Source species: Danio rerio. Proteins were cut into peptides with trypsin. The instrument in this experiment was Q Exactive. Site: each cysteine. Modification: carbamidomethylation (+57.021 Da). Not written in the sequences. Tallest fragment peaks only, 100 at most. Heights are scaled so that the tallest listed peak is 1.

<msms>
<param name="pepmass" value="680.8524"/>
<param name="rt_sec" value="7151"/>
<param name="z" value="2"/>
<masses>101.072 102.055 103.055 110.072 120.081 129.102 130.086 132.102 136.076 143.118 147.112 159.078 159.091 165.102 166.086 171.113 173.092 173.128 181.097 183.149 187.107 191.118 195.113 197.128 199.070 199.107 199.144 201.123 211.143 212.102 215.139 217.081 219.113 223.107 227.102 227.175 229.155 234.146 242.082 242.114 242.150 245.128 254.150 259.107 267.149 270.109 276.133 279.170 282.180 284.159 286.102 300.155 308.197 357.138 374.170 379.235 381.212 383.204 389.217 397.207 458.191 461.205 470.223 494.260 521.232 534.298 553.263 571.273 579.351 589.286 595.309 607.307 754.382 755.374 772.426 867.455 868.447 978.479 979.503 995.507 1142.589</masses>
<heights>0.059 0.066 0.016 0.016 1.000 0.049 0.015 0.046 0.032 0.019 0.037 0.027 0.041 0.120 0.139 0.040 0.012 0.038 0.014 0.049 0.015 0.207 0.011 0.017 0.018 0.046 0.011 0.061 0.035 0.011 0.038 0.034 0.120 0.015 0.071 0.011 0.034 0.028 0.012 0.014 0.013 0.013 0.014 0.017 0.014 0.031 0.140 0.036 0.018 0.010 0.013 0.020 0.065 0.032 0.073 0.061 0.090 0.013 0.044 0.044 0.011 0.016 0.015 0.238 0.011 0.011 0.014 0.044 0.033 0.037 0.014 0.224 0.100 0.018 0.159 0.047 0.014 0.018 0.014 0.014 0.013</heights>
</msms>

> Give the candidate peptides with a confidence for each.
1. AFFQLFPEFSK	very high, 99%

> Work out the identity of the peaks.
imm. Q = 101.07 | imm. E = 102.06 | imm. F = 120.08 | y1-H2O = 129.10 | y1-NH3 = 130.09 | y1 = 147.11 | a2 = 191.12 | internal PE-CO = 199.11 | b2 = 219.11 | internal PE = 227.10 | y2 = 234.15 | internal QL = 242.15 | internal FP = 245.13 | internal FQ = 276.13 | internal FPE = 374.17 | y3 = 381.21 | internal FQL = 389.22 | internal PEFS = 461.21 | y5 = 607.31 | b6 = 754.38 | y7 = 867.46 | y8-NH3 = 978.48 | y8 = 995.51 | y9 = 1142.59

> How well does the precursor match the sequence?
Referenced to the computed m/z of 680.8504, the error is +2.9 ppm.

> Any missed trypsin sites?
Count: 0.

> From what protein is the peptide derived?
Carboxypeptidase (ctsa, Q6PHJ3), residues 148 to 158.